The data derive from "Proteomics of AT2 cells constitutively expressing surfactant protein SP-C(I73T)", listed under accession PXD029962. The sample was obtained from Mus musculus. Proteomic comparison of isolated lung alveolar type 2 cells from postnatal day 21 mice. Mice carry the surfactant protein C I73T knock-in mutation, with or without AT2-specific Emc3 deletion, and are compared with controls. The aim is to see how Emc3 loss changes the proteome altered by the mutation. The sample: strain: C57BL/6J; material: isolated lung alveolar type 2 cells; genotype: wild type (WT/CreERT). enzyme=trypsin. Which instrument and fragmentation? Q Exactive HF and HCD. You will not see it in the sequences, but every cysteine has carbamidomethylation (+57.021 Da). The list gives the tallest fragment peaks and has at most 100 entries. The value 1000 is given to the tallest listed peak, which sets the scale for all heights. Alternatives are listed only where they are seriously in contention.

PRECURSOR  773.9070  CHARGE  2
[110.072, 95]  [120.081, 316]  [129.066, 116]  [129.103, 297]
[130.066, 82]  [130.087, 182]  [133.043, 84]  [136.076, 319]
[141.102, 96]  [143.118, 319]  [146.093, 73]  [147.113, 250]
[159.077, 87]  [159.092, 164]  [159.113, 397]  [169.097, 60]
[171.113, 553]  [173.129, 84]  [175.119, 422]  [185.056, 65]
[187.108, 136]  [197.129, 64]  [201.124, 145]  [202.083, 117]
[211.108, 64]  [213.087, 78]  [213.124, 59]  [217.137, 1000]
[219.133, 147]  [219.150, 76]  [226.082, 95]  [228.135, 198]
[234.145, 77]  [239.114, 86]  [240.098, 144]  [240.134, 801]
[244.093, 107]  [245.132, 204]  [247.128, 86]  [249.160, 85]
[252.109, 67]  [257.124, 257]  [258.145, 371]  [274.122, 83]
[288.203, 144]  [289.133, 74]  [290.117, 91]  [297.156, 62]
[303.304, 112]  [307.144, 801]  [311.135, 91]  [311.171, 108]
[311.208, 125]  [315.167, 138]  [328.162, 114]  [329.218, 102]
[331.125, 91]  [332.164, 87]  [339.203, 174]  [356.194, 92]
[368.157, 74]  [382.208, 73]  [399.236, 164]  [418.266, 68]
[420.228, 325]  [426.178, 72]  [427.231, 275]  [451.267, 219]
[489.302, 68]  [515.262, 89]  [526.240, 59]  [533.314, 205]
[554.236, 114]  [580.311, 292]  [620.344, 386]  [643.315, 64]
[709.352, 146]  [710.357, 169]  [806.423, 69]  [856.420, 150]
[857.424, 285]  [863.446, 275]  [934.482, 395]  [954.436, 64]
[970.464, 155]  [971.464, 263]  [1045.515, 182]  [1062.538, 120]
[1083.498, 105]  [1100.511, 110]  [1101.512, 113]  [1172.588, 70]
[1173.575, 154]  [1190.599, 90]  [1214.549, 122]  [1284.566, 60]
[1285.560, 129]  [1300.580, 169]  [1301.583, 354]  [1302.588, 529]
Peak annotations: y1+ +K 147.113; y2+ +C 307.144; y3+ +L 420.228; y4+ +L 533.314; y5+ +S 620.344; y6+ +W 806.423; y7+ +G 863.446; y8+ +A 934.482; y9+ +Q 1062.538; y10+ +Q 1190.599; b2+ +VA 171.113; b3+ +S 258.145; y1-H2O+ 129.103; y1-NH3+ 130.087; y2-H2O+ 289.133; y2-NH3+ 290.117; y9-NH3+ 1045.515; y10-H2O+ 1172.588; y10-NH3+ 1173.575; b3-H2O+ 240.134; b4-H2O+ 339.203; a2+ 143.118; internal-QAG 257.124; internal-SVQ-H2O 297.156; internal-SVQ 315.167; internal-QQA 328.162; internal-VQQ 356.194; internal-VQQA 427.231; imm(C(cam)) 133.043; imm(W) 159.092
Leading candidate: VASVQQAGWSLLCK
ID confidence: firm
Modified residues: only the fixed ones | Calculated mass: 1545.7973 Da | Precursor mass error: +1.4 ppm | Share of listed intensity explained: 41% | Bonds covered: 12 of 13 | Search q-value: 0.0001 | Residues the ladder does not order: V1-A2
Probably co-isolated: MLSNENFEEYLR, 2+, precursor 772.86. Ions: y1+ 175.119; b2+ 245.132; y2+ 288.203; b3+ 332.164; y3+ 451.267; y4+ 580.311; y5+ 709.352; y6+ 856.420; y7+ 970.464; y10+ 1300.580